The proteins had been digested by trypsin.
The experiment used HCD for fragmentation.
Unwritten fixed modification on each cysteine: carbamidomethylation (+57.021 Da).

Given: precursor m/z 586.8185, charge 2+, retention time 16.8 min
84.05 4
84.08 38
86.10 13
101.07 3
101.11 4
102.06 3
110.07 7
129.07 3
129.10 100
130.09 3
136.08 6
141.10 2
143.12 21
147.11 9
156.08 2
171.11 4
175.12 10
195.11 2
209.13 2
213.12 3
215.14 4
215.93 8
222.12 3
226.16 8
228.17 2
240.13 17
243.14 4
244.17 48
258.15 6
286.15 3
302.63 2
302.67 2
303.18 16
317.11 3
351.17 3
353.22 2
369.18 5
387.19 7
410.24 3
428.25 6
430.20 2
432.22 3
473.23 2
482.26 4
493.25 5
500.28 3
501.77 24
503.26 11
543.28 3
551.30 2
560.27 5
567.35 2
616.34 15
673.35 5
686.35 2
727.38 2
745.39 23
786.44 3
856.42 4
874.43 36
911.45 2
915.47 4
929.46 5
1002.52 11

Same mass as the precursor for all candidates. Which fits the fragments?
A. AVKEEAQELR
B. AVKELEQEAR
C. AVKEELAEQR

Pick C, AVKEELAEQR. A count of matched b and y ions gives 9 for A, 9 for B and 12 for C.

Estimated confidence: 0.99
Identified fragments: 84.05 is immonium E-18, 84.08 is immonium K-17, 86.10 is immonium L/I, 101.07 is immonium Q, 101.11 is immonium K, 102.06 is immonium E, 143.12 is a2, 171.11 is b2, 175.12 is y1, 303.18 is y2, 369.18 is int(KEE-18), 387.19 is int(KEE), 410.24 is b4-18, 428.25 is b4, 432.22 is y3, 493.25 is y8-17^2+, 500.28 is int(KEEL), 501.77 is y8^2+, 503.26 is y4, 551.30 is y9^2+, 616.34 is y5, 727.38 is y6-18, 745.39 is y6, 856.42 is y7-18, 874.43 is y7, 1002.52 is y8